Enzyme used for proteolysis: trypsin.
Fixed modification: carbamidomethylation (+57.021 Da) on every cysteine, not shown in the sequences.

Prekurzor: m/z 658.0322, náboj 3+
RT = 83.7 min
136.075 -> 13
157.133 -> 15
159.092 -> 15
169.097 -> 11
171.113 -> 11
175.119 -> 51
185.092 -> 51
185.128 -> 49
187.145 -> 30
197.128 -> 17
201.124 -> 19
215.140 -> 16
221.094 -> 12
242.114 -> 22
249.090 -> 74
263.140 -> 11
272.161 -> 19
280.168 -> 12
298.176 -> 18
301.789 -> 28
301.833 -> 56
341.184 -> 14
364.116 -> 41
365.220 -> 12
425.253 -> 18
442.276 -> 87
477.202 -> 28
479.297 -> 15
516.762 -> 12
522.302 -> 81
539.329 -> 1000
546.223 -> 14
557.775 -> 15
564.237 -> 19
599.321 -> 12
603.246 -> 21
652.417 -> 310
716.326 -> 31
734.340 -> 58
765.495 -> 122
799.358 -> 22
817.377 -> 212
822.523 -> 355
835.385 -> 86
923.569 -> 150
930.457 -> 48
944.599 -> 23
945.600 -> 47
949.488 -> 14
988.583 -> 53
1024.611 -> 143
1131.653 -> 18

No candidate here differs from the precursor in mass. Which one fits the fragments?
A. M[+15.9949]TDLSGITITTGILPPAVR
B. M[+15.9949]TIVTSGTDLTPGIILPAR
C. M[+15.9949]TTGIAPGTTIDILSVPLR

A fits best. Matched b and y ions: 14 for A, 2 for B and 2 for C.

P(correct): 99%
Ion assignments: 169.097: internal PA; 171.113: internal GI; 175.119: y1; 185.092: b2-CH4SO; 187.145: internal IT-CO; 197.128: internal IT-H2O; 201.124: internal LS; 215.140: internal IT; 221.094: a2; 249.090: b2; 272.161: internal GIT; 364.116: b3; 365.220: internal PPAV; 425.253: y4-NH3; 442.276: y4; 477.202: b4; 522.302: y5-NH3; 539.329: y5; 546.223: b5-H2O; 564.237: b5; 603.246: b6-H2O; 652.417: y6; 716.326: b7-H2O; 734.340: b7; 765.495: y7; 817.377: b8-H2O; 822.523: y8; 835.385: b8; 923.569: y9; 930.457: b9-H2O; 1024.611: y10